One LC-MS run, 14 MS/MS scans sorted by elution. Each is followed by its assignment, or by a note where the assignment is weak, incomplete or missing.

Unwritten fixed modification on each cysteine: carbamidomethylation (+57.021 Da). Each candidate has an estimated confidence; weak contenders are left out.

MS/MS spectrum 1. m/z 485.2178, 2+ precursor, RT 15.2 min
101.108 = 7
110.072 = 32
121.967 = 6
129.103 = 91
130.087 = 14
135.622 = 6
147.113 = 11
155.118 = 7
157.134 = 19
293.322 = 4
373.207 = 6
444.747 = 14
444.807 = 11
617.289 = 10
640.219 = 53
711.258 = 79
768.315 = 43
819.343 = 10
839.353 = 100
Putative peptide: no reliable match

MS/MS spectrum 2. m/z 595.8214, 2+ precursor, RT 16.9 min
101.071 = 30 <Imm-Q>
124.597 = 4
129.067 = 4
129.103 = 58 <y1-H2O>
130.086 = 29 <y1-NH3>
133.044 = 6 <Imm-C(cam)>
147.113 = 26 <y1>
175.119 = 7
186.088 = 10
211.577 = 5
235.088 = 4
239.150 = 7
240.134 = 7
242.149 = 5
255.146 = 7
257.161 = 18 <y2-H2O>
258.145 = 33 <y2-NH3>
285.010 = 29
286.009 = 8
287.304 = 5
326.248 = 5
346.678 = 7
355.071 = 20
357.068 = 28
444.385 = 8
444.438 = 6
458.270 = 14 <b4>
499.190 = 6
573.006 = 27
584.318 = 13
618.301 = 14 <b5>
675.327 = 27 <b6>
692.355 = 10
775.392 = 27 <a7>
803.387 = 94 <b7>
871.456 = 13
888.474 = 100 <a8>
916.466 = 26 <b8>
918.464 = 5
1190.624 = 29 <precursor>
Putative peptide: RTVTCGQLQK
Reliability: 98%
Protein match: Aspartate--tRNA(Asp/Asn) ligase (aspS, A0AA87TEY6)

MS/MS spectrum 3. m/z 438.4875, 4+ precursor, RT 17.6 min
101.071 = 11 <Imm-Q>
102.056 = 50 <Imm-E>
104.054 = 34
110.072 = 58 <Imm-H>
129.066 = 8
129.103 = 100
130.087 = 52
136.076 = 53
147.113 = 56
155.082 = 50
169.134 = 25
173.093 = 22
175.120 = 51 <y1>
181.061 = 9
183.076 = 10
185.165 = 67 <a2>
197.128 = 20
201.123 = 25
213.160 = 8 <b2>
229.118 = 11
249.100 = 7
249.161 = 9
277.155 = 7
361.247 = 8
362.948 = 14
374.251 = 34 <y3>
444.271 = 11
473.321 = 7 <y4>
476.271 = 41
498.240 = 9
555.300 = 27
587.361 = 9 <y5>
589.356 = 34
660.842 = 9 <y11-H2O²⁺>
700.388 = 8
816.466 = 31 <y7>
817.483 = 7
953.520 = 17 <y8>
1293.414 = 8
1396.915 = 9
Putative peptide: LVEAEQQHTQNVAKR
Reliability: 95%
Protein match: Outer membrane efflux protein (HMPREF9195_01034, A0AA87TF86)

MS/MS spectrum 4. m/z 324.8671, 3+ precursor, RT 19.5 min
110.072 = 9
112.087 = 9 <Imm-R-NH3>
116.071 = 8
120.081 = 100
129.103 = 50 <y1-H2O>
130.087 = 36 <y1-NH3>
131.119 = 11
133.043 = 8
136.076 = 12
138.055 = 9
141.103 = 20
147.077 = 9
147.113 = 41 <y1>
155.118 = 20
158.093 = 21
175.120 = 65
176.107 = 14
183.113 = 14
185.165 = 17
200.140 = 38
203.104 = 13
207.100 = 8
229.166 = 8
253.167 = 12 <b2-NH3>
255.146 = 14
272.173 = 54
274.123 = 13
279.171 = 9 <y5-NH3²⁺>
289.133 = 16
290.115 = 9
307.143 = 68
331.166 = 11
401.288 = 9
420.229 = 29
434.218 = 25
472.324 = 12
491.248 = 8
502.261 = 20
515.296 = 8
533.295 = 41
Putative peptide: LRESQIVK
Reliability: 50%
Competing matches: another sequence or form 50%

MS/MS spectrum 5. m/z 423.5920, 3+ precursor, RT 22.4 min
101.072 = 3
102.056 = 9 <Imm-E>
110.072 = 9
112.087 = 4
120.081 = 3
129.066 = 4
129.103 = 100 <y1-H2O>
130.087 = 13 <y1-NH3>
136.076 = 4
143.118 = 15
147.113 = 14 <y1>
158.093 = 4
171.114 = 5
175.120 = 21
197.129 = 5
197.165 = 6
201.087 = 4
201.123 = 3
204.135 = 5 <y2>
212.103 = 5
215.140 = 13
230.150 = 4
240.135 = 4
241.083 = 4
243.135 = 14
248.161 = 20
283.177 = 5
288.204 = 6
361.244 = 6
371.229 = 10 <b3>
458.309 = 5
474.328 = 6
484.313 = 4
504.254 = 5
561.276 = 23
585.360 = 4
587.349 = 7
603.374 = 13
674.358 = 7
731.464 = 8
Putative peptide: KIEAEPGKIVGK
Reliability: 50%
Competing matches: another sequence or form 50%

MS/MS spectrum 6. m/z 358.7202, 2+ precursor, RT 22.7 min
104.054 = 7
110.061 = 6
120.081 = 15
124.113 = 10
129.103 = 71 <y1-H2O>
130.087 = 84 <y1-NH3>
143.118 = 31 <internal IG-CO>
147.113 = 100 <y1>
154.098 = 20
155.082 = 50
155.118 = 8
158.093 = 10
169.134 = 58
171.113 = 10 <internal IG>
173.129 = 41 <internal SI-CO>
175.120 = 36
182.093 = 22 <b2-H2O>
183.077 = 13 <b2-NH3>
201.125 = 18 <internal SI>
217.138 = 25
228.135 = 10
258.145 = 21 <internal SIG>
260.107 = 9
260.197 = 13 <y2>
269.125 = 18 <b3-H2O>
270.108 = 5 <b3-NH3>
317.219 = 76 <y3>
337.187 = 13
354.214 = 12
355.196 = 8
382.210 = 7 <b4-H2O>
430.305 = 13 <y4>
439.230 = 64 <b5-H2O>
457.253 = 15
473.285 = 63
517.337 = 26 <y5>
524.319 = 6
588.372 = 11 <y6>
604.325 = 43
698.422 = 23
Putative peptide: QASIGIK
Reliability: 98%
Protein match: Protein-glutamate methylesterase/protein-glutamine glutaminase (cheB, A0AA87NU91)

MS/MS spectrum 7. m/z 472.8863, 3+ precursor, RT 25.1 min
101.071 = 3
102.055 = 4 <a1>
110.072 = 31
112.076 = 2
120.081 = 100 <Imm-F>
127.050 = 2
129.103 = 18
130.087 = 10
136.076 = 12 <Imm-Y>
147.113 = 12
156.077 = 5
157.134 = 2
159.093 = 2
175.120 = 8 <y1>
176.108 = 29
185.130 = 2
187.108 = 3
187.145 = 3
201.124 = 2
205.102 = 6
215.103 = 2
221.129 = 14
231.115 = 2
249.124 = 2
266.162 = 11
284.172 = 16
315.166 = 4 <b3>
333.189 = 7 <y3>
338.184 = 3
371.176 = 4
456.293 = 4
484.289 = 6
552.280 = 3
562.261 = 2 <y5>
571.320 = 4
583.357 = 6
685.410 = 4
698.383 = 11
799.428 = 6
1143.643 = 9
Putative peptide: EGKEYTFNDGTR
Reliability: 40%
Competing matches: another sequence or form 60%
Looks chimeric with: FTDVSLHK, 2+, precursor 473.76. Ions: y1 at 147.113, b2 at 249.124, y2 at 284.172, y4 at 484.289, y5 at 583.357, y6 at 698.383, y7 at 799.428

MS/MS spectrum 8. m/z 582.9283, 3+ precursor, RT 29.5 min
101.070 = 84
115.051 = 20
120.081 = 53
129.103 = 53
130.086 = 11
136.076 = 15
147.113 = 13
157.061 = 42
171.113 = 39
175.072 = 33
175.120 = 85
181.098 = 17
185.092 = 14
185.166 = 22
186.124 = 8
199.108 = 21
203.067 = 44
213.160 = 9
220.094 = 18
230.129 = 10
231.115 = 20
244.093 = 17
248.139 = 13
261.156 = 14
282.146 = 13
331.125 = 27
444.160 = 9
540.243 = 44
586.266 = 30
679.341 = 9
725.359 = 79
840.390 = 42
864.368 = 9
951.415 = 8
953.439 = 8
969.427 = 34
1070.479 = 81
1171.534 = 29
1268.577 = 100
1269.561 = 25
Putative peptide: not identified
A peptide near this m/z would explain some peaks: SDQFPTTEDGKSYDR, 3+, precursor 582.59. Ions: y1 at 175.120, b2 at 203.067, b3 at 331.125, y4 at 540.243, y6 at 725.359, y7 at 840.390, y8 at 969.427, y9 at 1070.479, y11 at 1268.577

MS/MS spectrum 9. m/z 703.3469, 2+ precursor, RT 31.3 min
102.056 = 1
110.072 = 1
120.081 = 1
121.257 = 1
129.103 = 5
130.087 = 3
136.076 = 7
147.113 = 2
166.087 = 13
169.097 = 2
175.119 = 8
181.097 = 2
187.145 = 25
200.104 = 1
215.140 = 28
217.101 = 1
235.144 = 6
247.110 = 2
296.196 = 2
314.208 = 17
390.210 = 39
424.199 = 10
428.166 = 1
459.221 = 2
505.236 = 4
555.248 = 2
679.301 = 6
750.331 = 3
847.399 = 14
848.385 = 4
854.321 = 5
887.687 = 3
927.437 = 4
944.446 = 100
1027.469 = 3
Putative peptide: none found

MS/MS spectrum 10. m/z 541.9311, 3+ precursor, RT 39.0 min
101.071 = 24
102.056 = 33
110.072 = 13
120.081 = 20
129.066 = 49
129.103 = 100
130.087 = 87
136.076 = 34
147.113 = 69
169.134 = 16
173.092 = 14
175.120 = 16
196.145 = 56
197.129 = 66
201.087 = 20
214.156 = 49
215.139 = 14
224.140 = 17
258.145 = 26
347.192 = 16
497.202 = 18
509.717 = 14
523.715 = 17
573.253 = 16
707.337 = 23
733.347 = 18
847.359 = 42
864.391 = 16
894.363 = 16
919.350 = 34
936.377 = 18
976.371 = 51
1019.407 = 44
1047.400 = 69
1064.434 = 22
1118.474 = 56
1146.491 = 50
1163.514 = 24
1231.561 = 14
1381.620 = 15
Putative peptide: no confident match

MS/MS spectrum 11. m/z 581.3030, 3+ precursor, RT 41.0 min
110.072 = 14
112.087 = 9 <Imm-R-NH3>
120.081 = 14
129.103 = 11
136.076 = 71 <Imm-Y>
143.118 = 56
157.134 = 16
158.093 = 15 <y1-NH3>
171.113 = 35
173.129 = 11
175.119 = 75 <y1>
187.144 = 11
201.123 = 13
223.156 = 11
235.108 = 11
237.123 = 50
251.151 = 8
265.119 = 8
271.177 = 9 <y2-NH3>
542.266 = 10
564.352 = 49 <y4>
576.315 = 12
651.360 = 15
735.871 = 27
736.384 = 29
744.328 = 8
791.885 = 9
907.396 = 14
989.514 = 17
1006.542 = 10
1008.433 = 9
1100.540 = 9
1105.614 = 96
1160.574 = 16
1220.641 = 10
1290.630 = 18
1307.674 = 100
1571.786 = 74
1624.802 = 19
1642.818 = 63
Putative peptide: TNPYIYSQPNYLLR
Reliability: 60%
Competing matches: another sequence or form 40%

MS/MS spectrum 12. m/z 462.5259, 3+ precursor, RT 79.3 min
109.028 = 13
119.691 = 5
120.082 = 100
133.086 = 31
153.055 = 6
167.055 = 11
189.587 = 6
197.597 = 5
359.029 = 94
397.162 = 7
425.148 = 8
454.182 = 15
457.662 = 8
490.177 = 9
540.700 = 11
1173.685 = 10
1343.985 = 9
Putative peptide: no reliable match

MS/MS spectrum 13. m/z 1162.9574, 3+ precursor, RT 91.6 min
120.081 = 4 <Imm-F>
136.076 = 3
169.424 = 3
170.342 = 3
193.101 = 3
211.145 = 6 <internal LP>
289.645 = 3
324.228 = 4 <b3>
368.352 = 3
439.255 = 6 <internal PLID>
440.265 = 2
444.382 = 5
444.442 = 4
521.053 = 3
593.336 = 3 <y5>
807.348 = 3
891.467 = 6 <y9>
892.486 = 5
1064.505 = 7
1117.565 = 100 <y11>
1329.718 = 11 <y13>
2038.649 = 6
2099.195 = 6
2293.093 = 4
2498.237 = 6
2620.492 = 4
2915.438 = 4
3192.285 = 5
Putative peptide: LLPLIDATVSAAGFTAADTETVLVPEGPGSFTGLR
Reliability: 60%
Competing matches: another sequence or form 40%

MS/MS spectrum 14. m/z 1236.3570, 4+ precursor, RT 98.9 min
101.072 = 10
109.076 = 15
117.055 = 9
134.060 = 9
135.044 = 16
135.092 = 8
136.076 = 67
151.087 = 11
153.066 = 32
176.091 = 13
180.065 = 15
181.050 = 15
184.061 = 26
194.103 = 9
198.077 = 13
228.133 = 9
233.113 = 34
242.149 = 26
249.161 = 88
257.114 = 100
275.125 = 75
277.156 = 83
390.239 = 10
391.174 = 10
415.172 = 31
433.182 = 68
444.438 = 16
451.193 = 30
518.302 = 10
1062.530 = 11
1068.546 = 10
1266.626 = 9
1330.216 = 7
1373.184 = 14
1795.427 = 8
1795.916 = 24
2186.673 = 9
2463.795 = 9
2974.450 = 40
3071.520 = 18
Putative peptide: unknown

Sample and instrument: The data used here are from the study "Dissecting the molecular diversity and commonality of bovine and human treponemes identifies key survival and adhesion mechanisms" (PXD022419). Conditions of this sample: material: cell pellet. Digest: trypsin. MS instrument: Q Exactive.